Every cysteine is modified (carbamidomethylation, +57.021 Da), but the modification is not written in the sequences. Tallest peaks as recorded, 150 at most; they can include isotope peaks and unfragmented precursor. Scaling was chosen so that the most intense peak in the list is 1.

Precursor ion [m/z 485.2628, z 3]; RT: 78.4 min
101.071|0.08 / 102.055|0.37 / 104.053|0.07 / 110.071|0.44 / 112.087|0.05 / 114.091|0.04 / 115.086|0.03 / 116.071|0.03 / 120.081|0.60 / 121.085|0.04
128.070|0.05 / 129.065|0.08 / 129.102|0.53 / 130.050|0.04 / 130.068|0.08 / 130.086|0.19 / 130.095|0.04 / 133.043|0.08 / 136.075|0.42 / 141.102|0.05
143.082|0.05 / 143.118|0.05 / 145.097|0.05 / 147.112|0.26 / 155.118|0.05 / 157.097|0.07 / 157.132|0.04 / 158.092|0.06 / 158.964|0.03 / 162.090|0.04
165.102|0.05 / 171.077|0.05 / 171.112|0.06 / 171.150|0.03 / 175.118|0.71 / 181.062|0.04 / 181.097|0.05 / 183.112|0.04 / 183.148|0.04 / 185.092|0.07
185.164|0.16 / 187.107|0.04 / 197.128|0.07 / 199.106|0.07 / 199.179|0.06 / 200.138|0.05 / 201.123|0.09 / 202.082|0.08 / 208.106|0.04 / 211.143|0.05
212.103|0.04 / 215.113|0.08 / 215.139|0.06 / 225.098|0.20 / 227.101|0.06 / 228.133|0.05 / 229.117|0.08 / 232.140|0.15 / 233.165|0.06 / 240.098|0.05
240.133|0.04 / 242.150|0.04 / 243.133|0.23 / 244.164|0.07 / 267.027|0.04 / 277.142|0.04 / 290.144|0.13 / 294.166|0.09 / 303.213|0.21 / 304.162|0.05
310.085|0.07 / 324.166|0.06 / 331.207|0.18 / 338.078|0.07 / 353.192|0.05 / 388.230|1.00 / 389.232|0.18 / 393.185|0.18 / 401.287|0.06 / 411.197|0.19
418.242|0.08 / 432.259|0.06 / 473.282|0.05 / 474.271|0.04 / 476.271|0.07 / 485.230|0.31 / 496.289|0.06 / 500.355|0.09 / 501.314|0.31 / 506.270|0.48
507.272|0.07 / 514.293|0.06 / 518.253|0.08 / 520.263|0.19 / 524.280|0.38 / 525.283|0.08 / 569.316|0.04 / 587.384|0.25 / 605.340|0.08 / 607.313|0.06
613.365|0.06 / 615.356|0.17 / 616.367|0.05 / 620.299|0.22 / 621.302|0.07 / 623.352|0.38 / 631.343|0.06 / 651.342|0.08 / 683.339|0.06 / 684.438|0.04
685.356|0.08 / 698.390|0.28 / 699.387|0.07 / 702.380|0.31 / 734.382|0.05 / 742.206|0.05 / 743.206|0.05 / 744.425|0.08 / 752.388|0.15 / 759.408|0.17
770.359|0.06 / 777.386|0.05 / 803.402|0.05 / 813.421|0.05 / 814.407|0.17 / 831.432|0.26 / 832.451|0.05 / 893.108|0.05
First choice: HSVSIVESNLGVGR
Reliability: 0.99
Calculated monoisotopic mass: 1452.7685 Da; Mass error: -1.3 ppm; Organism: Mus musculus; Measured neutral mass: 1452.767 Da
Marked peaks: imm E (102.055), imm H (110.071), imm R-NH3 (112.087), int. GV-CO (129.102), int. LG-CO (143.118), int. GV (157.097), y1-NH3 (158.092), int. LG (171.112), y1 (175.118), int. SI-H2O (183.112), int. SV (187.107), int. NL-CO (200.138), int. SI (201.123), int. SN (202.082), y2-NH3 (215.113), b2 (225.098), int. NL (228.133), int. VE (229.117), y2 (232.140), b3 (324.166), y3 (331.207), y4 (388.230), y4 iso1 (389.232), b4-H2O (393.185), b4 (411.197), a5 (496.289), y5 (501.314), b5-H2O (506.270), b5-H2O iso1 (507.272), b5 (524.280), b5 iso1 (525.283), b6-H2O (605.340), y6 (615.356), b6 (623.352), y7-NH3 (685.356), b7-H2O (734.382), b7 (752.388), y8-H2O (813.421), y8-NH3 (814.407), y8 (831.432)

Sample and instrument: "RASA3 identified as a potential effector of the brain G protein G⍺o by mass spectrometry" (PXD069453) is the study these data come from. The sample was sourced from Mus musculus. Experimental condition: material: whole brain lysate immunoprecipitate; treatment: anti-Gαo IP, GTPγS; dose: 100 µM nucleotide; extract: gel plug in-gel tryptic digest. Peptides were produced with trypsin as the protease. Measured on Q Exactive Plus (HCD).